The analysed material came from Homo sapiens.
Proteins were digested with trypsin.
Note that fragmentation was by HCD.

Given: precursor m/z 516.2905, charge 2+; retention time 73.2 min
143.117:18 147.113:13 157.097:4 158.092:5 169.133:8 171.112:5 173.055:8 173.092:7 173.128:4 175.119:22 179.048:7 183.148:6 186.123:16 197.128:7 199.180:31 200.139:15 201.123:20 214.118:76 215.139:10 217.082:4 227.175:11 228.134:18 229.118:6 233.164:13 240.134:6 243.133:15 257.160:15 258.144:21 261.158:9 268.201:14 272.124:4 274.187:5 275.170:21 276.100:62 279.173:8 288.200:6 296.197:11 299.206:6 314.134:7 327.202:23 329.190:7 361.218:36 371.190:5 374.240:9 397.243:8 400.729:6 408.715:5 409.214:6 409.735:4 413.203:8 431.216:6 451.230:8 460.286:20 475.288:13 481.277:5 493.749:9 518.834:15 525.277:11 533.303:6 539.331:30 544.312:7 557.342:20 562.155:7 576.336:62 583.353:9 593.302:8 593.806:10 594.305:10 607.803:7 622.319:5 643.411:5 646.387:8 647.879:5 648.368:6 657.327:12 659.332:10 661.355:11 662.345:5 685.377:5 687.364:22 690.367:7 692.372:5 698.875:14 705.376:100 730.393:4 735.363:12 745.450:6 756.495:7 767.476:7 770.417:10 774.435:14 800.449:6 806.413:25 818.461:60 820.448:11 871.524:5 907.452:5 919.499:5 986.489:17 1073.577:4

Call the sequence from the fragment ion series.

Precursor record: m/z 516.2905 | charge 2+ | neutral mass 1030.566 Da.

Start at 19.018 (water plus a proton) and follow the y series from the C-terminus:
y1 147.113: +128.095 = K
y2 275.170: +128.057 = Q
y3 374.240: +99.070 = V
y4 475.288: +101.048 = T
y5 576.336: +101.048 = T
y6 705.376: +129.040 = E
y7 818.461: +113.085 = L/I
Step from the last y ion to MH+: 213.11 = a gap that fits G + R, or N + V (order open)

b ladder as read from the N-terminus, with a proton (1.007) as the base:
b2 214.118: +213.111 = a gap that fits G + R, or N + V (order open)
b3 327.202: +113.084 = L/I

These steps get as far as (213.111 Da)LETTVQK, leaving the gaps open. L is written for L/I.

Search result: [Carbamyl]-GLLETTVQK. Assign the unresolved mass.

213.111 = [Carbamyl]-GL (calculated 213.111)
Peptide mass: 1030.566 Da (calculated).

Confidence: firm
Marked peaks:
147.11	y1
186.12	a2
214.12	b2
257.16	y2-H2O
258.14	y2-NH3
275.17	y2
299.21	a3
327.20	b3
374.24	y3
400.73	y7-H2O^2
409.74	y7^2
431.22	int ETTV
475.29	y4
576.34	y5
687.36	y6-H2O
705.38	y6
800.45	y7-H2O
818.46	y7